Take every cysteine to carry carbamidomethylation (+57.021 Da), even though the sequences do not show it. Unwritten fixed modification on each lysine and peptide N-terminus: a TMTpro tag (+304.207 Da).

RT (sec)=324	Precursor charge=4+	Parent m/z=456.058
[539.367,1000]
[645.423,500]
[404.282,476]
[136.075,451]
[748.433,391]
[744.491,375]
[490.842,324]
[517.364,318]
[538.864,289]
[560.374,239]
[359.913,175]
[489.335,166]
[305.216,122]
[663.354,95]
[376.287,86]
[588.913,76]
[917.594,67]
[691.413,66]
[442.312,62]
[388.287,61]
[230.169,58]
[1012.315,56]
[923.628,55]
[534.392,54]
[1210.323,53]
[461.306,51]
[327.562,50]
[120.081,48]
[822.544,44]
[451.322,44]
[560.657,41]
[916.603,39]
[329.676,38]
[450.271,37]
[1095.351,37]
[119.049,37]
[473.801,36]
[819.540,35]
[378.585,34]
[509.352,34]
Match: VIQVPPKK
Match probability: 99%
Elemental formula: C67[13C]21H152N14[15N]6O19
Theoretical neutral mass: 1820.2069 Da
Matched intensity: 57%
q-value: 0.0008
Protein: Methanethiol oxidase (SELENBP1, Q13228)
What each peak is: 539.37 -> y4^2 | 645.42 -> b3 | 404.28 -> b1 | 744.49 -> b4 | 490.84 -> y3^2 | 517.36 -> b2 | 359.91 -> y4^3 | 305.22 -> intact tag | 376.29 -> a1 | 442.31 -> y2^2 | 327.56 -> y3^3 | 451.32 -> y1

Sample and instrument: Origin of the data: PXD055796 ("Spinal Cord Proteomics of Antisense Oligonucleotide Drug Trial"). Sample source (organism): Homo sapiens. Recorded for this sample: run type: fraction series; material: spinal cord tissue; extract: high-pH reversed-phase peptide fraction; fraction: 49. Enzyme used for proteolysis: trypsin. The peptide ions were fragmented by HCD; the mass spectrometer was Orbitrap Astral.